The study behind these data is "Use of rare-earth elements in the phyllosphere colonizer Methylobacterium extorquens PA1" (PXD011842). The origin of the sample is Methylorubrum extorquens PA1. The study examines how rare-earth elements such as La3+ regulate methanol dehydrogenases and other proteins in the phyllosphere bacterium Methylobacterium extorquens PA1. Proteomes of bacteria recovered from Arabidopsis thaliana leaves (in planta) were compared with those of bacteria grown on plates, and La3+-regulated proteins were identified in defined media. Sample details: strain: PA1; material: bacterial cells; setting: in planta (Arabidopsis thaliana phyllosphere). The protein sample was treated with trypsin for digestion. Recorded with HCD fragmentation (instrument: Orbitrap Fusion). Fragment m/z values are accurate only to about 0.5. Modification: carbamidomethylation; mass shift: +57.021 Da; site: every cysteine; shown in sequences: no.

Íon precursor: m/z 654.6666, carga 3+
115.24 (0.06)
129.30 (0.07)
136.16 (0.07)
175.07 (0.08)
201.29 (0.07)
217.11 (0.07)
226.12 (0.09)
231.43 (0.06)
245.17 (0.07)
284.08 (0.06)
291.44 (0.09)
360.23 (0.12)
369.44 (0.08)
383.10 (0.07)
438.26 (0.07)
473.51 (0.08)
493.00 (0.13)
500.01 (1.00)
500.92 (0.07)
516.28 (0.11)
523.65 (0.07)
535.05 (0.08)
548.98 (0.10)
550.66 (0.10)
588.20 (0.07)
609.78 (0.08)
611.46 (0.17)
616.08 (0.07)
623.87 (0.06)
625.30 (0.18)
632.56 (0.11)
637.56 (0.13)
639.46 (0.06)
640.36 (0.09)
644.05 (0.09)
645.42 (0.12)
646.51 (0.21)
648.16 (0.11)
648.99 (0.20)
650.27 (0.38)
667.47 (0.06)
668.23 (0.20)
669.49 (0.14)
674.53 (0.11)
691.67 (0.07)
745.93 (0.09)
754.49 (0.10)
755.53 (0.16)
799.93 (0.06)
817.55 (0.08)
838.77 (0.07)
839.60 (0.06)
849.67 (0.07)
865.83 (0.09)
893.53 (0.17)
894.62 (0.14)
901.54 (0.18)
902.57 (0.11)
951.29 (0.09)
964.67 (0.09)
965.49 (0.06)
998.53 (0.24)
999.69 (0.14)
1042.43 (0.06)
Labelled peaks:
175.07  y1
639.46  y5
754.49  y6
901.54  y7
998.53  y8
500.01  y8++
648.16  y12++
201.29  b2
893.53  b10
964.67  b11
650.27  b7-H2O
438.26  b10-H2O++
640.36  a7
648.99  precursor-H2O+++
902.57  y7 13C
965.49  b11 13C
999.69  y8 13C
Peptide call: VTSHGSVPAGAPFDVEHVR
Conf.: 99%
Error: +1.2 ppm
Bonds covered: 8 of 18